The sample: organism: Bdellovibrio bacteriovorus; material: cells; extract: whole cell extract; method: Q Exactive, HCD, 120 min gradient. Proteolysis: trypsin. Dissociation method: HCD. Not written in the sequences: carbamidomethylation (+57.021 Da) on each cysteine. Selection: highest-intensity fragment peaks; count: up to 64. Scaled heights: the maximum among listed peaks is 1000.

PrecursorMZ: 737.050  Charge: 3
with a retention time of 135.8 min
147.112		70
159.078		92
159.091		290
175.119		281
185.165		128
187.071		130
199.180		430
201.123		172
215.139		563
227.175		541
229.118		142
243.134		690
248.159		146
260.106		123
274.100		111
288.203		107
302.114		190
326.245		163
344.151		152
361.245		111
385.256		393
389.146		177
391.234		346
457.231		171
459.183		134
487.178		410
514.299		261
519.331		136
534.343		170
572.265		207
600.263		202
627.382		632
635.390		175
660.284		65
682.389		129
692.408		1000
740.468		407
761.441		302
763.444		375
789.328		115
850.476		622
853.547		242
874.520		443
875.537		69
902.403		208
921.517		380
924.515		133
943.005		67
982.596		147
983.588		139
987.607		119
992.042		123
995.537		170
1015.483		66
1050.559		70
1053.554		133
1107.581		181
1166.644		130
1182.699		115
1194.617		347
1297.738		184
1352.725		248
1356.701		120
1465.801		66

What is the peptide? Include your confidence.
1. IELSWDLGELEEIYKPFK [99%]

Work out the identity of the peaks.
147.112 -> y1, 159.091 -> immonium W, 215.139 -> a2, 243.134 -> b2, 391.234 -> y3, 519.331 -> y4, 682.389 -> y5, 924.515 -> y7, 1053.554 -> y8, 1166.644 -> y9, 1352.725 -> y11, 1465.801 -> y12
Further peaks fit a co-eluting peptide: ILVIDDDKDSLEILLEPLR, 3+, precursor 737.08. Ions: 175.119 -> y1, 227.175 -> b2, 288.203 -> y2, 326.245 -> b3, 385.256 -> y3, 514.299 -> y4, 627.382 -> y5, 740.468 -> y6, 853.547 -> y7, 982.596 -> y8, 1297.738 -> y11